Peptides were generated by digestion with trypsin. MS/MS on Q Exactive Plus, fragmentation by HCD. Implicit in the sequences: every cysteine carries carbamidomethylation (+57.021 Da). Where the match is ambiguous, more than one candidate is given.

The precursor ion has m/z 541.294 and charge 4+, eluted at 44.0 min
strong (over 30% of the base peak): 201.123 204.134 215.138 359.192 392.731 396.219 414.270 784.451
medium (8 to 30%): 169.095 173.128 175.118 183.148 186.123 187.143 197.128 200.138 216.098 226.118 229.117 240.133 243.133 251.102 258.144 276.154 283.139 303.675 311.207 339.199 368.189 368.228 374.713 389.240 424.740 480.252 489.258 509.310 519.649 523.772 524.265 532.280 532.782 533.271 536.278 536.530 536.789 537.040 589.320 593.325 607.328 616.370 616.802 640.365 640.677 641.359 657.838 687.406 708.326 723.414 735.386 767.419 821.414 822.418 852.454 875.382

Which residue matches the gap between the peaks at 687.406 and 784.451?
The step is 97.045; proline (P) has residue mass 97.053 and matches it.

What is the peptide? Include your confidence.
EIARHQLESEGKPANIIEK [0.99]

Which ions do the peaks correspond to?
internal PA	169.10
internal GK	186.12
a2	215.14
b2	243.13
y2-H2O	258.14
y2	276.15
internal PAN	283.14
b6-H2O(2+)	359.19
y3	389.24
y7(2+)	392.73
internal PANI	396.22
b7(2+)	424.74
b8-H2O(2+)	480.25
b8(2+)	489.26
b9-H2O(2+)	523.77
b9-NH3(2+)	524.27
b9(2+)	532.78
parent-H2O(4+)	536.79
parent-NH3(4+)	537.04
b5-H2O	589.32
y11(2+)	593.33
b5	607.33
y5	616.37
b11-H2O(2+)	616.80
y17(3+)	640.68
y12(2+)	657.84
y6	687.41
b6	735.39
y7-NH3	767.42
y7	784.45
b15-NH3(2+)	822.42

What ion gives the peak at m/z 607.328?
Identity of m/z 607.328: b5 - the first 5 residues (EIARH), charge 1+.

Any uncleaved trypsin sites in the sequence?
The count is 1, after R4.

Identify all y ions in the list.
y2, y3, y5, y6, y7, y11, y12 and y17.

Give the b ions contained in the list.
b2, b5, b6, b7, b8 and b9.